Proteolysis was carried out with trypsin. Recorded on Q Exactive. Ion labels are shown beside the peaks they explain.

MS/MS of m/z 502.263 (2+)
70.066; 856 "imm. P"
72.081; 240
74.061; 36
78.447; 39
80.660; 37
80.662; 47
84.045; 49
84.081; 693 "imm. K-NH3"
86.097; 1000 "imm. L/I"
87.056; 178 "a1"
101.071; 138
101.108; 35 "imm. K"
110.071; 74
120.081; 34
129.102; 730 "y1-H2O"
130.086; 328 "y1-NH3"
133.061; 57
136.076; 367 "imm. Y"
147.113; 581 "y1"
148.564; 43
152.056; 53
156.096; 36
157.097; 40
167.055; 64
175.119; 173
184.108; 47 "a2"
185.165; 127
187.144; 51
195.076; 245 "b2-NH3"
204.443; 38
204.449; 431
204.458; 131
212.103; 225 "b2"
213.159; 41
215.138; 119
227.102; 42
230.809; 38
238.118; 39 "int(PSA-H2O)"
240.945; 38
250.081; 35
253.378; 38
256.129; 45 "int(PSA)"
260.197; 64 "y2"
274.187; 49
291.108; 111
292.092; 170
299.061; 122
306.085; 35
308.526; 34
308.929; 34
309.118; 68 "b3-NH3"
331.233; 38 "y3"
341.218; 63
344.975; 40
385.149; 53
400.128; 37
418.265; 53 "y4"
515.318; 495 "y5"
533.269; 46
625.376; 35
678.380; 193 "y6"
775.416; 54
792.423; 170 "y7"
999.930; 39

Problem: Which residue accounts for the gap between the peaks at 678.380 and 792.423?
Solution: The step is 114.043; asparagine (N) has residue mass 114.043 and matches it.

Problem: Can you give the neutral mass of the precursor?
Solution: Subtract 1.00728 from the m/z and multiply the result by 2: 1002.511 Da.

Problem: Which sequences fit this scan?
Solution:
1. NPNYPSAIK	99%

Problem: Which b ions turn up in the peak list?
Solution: b2.

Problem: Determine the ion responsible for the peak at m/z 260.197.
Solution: At m/z 260.197 the ion is y2, which denotes the last 2 residues (IK), charge 1+.

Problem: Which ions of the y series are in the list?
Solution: y1, y2, y3, y4, y5, y6 and y7.